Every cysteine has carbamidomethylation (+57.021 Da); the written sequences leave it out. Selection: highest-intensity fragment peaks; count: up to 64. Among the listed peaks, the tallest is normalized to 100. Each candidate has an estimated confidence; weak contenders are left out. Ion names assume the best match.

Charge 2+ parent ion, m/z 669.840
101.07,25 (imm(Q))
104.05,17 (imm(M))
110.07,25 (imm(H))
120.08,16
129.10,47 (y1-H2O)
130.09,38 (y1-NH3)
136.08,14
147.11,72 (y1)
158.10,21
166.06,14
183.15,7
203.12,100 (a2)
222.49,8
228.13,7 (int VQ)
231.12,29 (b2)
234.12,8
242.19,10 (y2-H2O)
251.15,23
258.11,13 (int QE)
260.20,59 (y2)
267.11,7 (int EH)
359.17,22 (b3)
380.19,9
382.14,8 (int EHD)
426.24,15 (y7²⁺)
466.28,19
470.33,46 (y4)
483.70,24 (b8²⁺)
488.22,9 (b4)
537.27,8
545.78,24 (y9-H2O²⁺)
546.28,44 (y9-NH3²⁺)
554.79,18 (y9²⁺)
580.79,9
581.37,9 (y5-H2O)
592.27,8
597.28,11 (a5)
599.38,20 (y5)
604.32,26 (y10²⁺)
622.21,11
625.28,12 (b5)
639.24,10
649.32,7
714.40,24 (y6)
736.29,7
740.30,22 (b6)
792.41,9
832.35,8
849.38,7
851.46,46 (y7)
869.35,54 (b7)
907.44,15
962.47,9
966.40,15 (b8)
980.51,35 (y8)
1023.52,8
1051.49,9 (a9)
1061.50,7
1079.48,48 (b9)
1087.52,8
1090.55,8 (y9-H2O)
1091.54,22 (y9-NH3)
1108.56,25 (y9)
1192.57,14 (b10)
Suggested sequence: MVQEHDEPILK (confidence 99%)
Modified residues: none
Intensity explained: 80%
Backbone bonds with an ion: 10 of 10
Protein match: Nucleosome assembly protein 1-like 1 (NAP1L1, P55209)
Residues: 184-194
Neutral mass: 1337.665 Da
Residues whose order the peaks leave open: none

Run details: Organism: Homo sapiens. Sample conditions: material: kidney tissue; method: LC-MS/MS, Q Exactive HF. The peptide ions were fragmented by HCD.